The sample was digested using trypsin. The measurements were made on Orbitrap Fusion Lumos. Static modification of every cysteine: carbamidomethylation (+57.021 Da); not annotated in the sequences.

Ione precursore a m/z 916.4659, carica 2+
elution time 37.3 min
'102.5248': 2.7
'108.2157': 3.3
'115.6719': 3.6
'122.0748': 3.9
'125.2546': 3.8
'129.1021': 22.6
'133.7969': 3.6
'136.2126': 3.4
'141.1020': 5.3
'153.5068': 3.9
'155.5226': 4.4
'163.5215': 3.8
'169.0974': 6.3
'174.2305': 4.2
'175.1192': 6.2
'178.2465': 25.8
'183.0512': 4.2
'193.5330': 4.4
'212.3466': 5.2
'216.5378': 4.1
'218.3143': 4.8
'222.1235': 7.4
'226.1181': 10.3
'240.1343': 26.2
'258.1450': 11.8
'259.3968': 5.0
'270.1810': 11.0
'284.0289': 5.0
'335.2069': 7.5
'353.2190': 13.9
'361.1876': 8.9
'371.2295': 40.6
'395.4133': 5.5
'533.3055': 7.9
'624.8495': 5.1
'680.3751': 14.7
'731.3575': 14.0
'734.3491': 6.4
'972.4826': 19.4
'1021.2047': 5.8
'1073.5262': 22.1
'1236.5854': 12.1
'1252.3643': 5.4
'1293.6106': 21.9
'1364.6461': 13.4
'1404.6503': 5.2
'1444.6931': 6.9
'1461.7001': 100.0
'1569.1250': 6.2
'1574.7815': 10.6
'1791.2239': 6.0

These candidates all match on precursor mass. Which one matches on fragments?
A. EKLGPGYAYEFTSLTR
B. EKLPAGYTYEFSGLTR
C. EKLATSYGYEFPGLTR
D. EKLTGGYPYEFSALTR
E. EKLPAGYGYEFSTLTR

Best fit: B
b and y ions with a match: 6 for A, 13 for B, 6 for C, 6 for D and 10 for E.

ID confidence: 99%
Peaks accounted for: y1 175.12, y5 533.31, y6 680.38, y8 972.48, y9 1073.53, y10 1236.59, y11 1293.61, y12 1364.65, y13 1461.70, y13²⁺ 731.36, y14 1574.78, b2 258.15, b3 371.23, b2-H2O 240.13, b3-H2O 353.22, internal PA-CO 141.10, internal PA 169.10, internal PAG 226.12